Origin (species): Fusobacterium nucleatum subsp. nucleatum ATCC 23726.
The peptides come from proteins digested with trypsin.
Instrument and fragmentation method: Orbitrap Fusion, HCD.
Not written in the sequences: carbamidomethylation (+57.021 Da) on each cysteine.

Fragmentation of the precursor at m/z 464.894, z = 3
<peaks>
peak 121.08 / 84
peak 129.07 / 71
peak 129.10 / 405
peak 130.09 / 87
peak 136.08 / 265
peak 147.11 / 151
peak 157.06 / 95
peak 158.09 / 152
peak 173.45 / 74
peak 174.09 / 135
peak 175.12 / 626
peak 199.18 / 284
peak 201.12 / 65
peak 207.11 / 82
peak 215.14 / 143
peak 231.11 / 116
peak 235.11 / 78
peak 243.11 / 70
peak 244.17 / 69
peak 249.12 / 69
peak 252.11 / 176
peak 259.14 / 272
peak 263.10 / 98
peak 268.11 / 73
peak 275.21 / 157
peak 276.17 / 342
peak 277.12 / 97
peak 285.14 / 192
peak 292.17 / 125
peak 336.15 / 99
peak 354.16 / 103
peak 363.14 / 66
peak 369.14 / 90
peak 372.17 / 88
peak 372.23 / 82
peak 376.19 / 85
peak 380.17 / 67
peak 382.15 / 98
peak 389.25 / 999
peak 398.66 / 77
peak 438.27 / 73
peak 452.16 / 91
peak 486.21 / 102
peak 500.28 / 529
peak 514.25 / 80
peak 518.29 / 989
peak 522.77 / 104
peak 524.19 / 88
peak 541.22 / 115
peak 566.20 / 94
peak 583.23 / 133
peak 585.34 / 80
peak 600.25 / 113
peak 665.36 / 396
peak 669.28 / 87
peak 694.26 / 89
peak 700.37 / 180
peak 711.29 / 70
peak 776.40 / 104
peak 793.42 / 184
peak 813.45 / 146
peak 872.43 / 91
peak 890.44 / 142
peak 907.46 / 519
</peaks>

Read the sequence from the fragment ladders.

For precursor m/z 464.894 and charge 3+: neutral mass 1391.660 Da.

From a start of water plus a proton (19.018), the y ions read from the C-terminal end:
y1 175.12: +156.10 = R
y2 276.17: +101.05 = T
y3 389.25: +113.08 = L/I
y4 518.29: +129.04 = E
y5 665.36: +147.07 = F
y6 793.42: +128.06 = Q
y7 907.46: +114.04 = N
The whole peptide (MH+) lies 485.21 above the last y ion, matching a stretch that the mass alone does not identify

Starting from a proton (1.007), the b series reads from the N-terminus:
b? 486.21: +485.20 = a stretch that the mass alone does not identify
b? 600.25: +114.04 = N

So far the sequence reads <485.20>NQFELTR, with masses in place of the unread parts. Leu and Ile weigh the same, so both are written L.

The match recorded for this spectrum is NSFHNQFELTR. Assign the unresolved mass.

485.20: NSFH, 485.202 by calculation
Total: 1391.658 Da calculated, 1391.660 Da from the precursor.

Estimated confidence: 0.99
Identified fragments:
158.09 → y1-NH3
174.09 → a2
175.12 → y1
207.11 → SF-CO internal
215.14 → LT internal
235.11 → SF internal
243.11 → NQ internal
249.12 → FE-CO internal
252.11 → HN internal
259.14 → y2-NH3
276.17 → y2
277.12 → FE internal
285.14 → FH internal
354.16 → SFH-H2O internal
372.17 → SFH internal
372.23 → y3-NH3
380.17 → HNQ internal
389.25 → y3
486.21 → b4
500.28 → y4-H2O
514.25 → y8-NH3++
518.29 → y4
522.77 → y8++
583.23 → b5-NH3
600.25 → b5
665.36 → y5
711.29 → b6-NH3
776.40 → y6-NH3
793.42 → y6
890.44 → y7-NH3
907.46 → y7